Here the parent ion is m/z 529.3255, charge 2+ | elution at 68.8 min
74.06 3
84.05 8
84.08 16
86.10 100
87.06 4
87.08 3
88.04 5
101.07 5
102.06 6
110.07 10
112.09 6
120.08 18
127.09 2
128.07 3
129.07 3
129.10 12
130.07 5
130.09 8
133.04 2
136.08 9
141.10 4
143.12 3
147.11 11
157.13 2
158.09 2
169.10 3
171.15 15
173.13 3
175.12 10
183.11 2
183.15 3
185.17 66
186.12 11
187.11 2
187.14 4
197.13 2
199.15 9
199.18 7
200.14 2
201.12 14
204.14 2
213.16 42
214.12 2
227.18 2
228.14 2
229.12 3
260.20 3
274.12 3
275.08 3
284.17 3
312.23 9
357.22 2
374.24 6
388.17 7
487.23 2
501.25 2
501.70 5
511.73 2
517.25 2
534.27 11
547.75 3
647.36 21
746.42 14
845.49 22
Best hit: LVVVLC(+57.02)NLK
Assignment confidence: 0.99
Theoretical neutral mass: 1056.6365 Da; Precursor mass error: -0.1 ppm; Explained intensity: 69%; Cleavages seen: 7 of 8; From protein: Tyrosine--tRNA ligase, cytoplasmic (YARS1, P54577); Residues: 419-427; Measured neutral mass: 1056.636 Da
Peak assignments:
m/z 84.08: imm K-NH3
m/z 86.10: imm L/I
m/z 87.06: imm N
m/z 129.10: y1-H2O
m/z 130.09: y1-NH3
m/z 133.04: imm C(cam)
m/z 147.11: y1
m/z 171.15: int(VV-CO)
m/z 185.17: a2
m/z 199.15: int(VV)
m/z 200.14: int(NL-CO)
m/z 213.16: b2
m/z 228.14: int(NL)
m/z 260.20: y2
m/z 274.12: int(LC(+57.02))
m/z 275.08: int(C(+57.02)N)
m/z 312.23: b3
m/z 357.22: y3-NH3
m/z 374.24: y3
m/z 388.17: int(LC(+57.02)N)
m/z 487.23: int(VLC(+57.02)N)
m/z 501.25: int(LC(+57.02)NL)
m/z 517.25: y4-NH3
m/z 534.27: y4
m/z 647.36: y5
m/z 746.42: y6
m/z 845.49: y7

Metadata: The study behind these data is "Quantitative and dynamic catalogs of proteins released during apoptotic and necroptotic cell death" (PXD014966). Source organism: Homo sapiens. Sample details: time: 1 h; method: label-free. Digestion enzyme: trypsin. Fragmentation technique: HCD.